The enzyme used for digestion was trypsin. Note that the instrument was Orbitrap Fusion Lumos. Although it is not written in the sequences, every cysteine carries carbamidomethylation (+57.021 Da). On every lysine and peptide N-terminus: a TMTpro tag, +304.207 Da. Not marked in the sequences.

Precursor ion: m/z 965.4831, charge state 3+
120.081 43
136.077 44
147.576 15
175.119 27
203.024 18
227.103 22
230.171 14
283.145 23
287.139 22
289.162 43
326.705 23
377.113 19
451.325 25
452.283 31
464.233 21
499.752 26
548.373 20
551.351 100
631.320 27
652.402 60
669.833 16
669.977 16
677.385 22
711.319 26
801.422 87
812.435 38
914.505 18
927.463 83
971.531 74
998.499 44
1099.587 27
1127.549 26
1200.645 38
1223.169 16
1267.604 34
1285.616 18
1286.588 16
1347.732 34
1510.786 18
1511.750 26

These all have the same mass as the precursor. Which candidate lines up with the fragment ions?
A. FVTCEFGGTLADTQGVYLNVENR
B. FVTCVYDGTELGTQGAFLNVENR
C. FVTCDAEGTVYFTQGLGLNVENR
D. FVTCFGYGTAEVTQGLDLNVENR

C - FVTCDAEGTVYFTQGLGLNVENR. The b and y ion matches total 7 for A, 7 for B, 17 for C and 7 for D.

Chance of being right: 99%
Peak identities: y(1) (175.12) | y(2) (289.16) | y(5) (631.32) | y(7) (801.42) | y(8) (914.51) | y(9) (971.53) | y(10) (1099.59) | y(11) (1200.65) | y(13) (1510.79) | b(1) (452.28) | b(2) (551.35) | b(3) (652.40) | b(4) (812.44) | b(5) (927.46) | b(6) (998.50) | b(7) (1127.55) | b(9) (1285.62) | b(9)-H2O (1267.60) | int. TQG (287.14) | int. TCD (377.11) | Imm-F (120.08) | Imm-Y (136.08)